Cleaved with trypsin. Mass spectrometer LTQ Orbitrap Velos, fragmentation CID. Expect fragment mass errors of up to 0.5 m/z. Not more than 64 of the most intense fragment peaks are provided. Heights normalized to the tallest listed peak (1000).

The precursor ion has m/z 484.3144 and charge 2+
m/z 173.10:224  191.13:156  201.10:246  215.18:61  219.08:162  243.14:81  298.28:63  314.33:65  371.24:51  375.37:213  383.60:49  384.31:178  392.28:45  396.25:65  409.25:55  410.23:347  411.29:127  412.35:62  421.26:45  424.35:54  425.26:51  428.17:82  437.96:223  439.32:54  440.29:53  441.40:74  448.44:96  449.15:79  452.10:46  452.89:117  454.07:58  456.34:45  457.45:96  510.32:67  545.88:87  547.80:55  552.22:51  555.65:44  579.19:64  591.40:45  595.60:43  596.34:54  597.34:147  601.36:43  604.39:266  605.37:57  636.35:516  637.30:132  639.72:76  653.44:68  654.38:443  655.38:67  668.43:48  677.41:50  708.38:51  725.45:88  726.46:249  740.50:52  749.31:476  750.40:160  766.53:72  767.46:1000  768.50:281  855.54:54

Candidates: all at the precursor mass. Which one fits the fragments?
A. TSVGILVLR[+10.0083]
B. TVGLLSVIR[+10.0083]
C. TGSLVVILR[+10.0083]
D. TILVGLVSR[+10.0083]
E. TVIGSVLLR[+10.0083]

E = TVIGSVLLR[+10.0083]. b and y ions matched to peaks: 2 for A, 7 for B, 3 for C, 4 for D and 10 for E.

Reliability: 99%
Annotation:
| m/z | ion |
|---|---|
| 298.28 | y2 +LR[+10.0083] |
| 411.29 | y3 +L |
| 510.32 | y4 +V |
| 597.34 | y5 +S |
| 654.38 | y6 +G |
| 767.46 | y7 +I |
| 384.31 | y7++ |
| 201.10 | b2 +TV |
| 314.33 | b3 +I |
| 371.24 | b4 +G |
| 375.37 | y7-H2O++ |
| 173.10 | a2 |
| 655.38 | y6 13C |
| 768.50 | y7 13C |